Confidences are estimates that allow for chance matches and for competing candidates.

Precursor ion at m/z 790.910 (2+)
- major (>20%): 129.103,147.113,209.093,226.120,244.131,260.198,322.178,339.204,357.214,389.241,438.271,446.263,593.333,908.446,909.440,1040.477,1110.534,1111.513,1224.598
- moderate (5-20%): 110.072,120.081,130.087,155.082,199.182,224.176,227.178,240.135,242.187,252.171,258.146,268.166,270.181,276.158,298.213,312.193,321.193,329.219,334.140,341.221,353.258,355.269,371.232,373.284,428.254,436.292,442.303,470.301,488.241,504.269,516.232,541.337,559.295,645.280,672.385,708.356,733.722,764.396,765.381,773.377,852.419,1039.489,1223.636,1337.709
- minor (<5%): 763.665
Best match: DKLLAMGSGN[+0.9840]FGEIK [99%]
Molecular formula: C69H113N17O23S; Theoretical neutral mass: 1579.7916 Da; Explained intensity: 70%; Cleavages seen: 13 of 14; Species: Homo sapiens; Observed mass: 1579.805 Da; Stretches of unproven order: D1-K2
Peak assignments: 593.333 [y5+], 909.440 [y9+], 129.103 [y1-H2O+], 339.204 [b3-H2O+], 1111.513 [y11+], 226.120 [b2-H2O+], 1040.477 [y10+], 260.198 [y2+], 357.214 [b3+], 1224.598 [y12+], 446.263 [y4+], 147.113 [y1+], 389.241 [y3+], 244.131 [b2+], 130.087 [y1-NH3+], 428.254 [y4-H2O+], 470.301 [b4+], 541.337 [b5+], 334.140 [internal-FGE], 242.187 [y2-H2O+], 708.356 [y6+], 765.381 [y7+], 442.303 [a4+], 852.419 [y8+], 371.232 [y3-H2O+], 672.385 [b6+], 199.182 [internal-LL-CO], 329.219 [a3+], 227.178 [internal-LL], 298.213 [internal-LLA], 355.269 [internal-KLL], 120.081 [immonium F]

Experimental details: The sample originates from Homo sapiens. The digest was prepared with trypsin. The method of fragmentation was HCD.